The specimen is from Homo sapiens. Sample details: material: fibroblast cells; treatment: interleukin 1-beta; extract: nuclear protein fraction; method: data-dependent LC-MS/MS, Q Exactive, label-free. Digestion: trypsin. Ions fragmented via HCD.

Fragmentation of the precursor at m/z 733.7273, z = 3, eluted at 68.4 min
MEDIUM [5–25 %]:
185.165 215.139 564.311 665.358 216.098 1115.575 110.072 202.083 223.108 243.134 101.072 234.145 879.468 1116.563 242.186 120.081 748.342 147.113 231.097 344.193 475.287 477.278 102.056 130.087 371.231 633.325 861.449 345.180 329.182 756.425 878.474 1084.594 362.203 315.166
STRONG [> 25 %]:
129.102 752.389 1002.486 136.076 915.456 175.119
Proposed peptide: LKEALNSLSQLSYSTSSSKR
Certainty: high
Modified residues: none | Mass error: +2.6 ppm | Share of listed intensity explained: 54% | Bonds covered: 11 of 19 | Protein match: Ankycorbin (RAI14, Q9P0K7) | Measured neutral mass: 2198.160 Da | Residues the ladder does not order: L1-K2, A4-S7, L8-Q10, S17-K19
Ions assigned: 175.119: y1 +R, 477.278: y4 +SSK, 564.311: y5 +S, 665.358: y6 +T, 752.389: y7 +S, 915.456: y8 +Y, 1002.486: y9 +S, 1115.575: y10 +L, 242.186: b2 +LK, 371.231: b3 +E, 756.425: b7, 1084.594: b10 +LSQ, 202.083: internal NS, 216.098: internal SQ, 315.166: internal LNS, 329.182: internal KEA, 101.072: immonium Q, 102.056: immonium E, 136.076: immonium Y